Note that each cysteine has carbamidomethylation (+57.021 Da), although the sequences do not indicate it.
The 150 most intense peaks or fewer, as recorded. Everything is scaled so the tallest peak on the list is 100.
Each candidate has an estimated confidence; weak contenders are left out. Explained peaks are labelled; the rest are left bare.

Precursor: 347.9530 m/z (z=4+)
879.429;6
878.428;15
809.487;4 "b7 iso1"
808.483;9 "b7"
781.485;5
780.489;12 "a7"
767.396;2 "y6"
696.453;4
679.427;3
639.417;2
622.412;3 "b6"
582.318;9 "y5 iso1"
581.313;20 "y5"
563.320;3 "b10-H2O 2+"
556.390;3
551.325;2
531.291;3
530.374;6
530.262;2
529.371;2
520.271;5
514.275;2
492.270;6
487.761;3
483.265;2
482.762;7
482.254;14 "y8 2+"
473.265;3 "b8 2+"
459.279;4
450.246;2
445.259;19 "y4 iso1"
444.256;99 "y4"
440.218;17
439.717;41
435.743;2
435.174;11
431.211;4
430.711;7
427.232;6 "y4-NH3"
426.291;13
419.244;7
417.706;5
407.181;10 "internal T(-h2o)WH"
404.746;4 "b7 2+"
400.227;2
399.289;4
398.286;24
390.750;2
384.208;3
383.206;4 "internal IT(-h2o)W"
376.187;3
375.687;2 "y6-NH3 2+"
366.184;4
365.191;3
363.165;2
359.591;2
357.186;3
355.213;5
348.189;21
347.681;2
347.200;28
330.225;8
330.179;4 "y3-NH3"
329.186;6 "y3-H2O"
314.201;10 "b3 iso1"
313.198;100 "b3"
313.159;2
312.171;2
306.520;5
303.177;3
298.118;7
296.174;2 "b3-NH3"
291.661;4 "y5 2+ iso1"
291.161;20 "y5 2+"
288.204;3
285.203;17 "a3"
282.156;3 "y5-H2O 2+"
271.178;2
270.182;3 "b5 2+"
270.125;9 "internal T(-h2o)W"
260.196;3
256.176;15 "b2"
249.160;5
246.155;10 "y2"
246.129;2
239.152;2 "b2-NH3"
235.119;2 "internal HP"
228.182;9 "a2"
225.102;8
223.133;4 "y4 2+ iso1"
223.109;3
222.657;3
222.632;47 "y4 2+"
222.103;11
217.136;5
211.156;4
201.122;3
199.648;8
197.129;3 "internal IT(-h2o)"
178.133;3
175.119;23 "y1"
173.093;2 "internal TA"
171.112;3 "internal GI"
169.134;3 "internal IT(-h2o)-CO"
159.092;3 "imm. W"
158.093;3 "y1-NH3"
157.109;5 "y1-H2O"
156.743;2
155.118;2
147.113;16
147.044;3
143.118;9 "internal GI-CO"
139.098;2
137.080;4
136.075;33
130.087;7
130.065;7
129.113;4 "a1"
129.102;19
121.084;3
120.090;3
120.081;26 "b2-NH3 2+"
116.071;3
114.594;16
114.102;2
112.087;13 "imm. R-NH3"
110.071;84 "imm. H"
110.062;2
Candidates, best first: {"RVGIIT(-h2o)WHPTAR": "85%", "none of these": "15%"}
PTMs: dehydration on T6 | Theoretical neutral mass: 1387.7837 Da | Error: -0.6 ppm | Cleavages seen: 9 of 11 | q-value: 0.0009 | Protein: Coronin-1B (Coro1b, Q9WUM3) | Residues: 134-145 | Organism: Mus musculus | Neutral mass: 1387.783 Da | Stretches of unproven order: R1-V2, P9-T10

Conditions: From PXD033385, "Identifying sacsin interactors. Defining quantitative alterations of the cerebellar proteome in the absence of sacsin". The study covers Homo sapiens and Mus musculus. Experimental condition: strain: C57BL/6; material: cerebellum; genotype: wild type; extract: whole tissue lysate (8 M urea); method: Orbitrap Exploris 480. Digest: trypsin. Fragmented by HCD.